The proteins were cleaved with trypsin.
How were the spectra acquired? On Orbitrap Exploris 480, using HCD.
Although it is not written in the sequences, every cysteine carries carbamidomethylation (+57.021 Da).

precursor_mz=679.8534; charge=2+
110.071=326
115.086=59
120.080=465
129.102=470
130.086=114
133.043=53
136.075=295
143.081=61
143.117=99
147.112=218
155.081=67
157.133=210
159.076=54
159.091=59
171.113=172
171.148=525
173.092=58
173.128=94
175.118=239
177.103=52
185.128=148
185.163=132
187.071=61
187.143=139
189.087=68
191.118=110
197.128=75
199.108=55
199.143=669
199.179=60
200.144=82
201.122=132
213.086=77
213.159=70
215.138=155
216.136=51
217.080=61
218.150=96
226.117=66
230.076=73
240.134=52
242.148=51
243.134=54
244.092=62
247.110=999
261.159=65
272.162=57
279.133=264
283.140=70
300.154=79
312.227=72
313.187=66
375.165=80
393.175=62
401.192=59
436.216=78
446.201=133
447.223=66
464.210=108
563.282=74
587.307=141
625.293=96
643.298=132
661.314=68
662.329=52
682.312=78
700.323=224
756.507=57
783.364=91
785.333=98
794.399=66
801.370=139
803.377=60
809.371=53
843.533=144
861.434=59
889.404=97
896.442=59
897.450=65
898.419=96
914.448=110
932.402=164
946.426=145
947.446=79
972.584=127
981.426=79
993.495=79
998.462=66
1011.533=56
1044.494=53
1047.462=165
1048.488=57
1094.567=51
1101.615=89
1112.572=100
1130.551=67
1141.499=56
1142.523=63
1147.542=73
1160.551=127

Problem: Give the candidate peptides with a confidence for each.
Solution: VVLTGPSKDNTPM
Probability correct: 0.99

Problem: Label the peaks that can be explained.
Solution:
171.148: a2
199.143: b2
247.110: y2
312.227: b3
313.187: internal-PSK
643.298: internal-PSKDNT
889.404: y8
946.426: y9
1011.533: b10
1047.462: y10
1094.567: b11-H2O
1160.551: y11